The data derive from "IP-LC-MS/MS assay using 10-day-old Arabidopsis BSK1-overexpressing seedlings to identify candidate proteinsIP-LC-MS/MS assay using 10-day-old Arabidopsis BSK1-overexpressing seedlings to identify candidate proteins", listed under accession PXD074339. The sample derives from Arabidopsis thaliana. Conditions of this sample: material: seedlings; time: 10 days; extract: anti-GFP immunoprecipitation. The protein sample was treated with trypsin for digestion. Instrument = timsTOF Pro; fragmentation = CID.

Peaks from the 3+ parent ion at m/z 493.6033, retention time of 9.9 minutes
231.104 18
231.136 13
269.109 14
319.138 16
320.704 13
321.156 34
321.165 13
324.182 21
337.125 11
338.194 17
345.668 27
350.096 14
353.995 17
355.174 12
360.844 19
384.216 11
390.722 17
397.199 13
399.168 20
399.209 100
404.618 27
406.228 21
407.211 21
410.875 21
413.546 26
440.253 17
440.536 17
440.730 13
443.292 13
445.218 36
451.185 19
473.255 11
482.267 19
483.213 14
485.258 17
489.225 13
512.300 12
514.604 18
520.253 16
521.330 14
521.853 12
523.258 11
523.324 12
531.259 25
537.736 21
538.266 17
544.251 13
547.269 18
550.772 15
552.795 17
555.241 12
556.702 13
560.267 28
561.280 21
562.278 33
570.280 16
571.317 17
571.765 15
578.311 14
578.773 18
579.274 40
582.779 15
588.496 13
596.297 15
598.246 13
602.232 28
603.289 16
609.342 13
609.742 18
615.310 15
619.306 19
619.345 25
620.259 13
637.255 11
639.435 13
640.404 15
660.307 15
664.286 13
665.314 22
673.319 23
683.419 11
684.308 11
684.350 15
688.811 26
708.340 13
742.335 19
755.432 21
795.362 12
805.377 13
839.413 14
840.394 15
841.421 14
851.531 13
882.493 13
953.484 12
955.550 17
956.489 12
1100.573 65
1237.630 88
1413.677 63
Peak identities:
399.21,y3
512.30,y4
320.70,y5 2+
485.26,y8 2+
1100.57,y9
550.77,y9 2+
1237.63,y10
619.31,y10 2+
609.34,b5
839.41,b7
Top candidate: LKHMVDDKIHSR
Estimated confidence: 99%
Molecular formula: C63H107N21O18S
Precursor error: +3.9 ppm
Share of listed intensity explained: 18%
Order taken from the database: L1-K2, H10-R12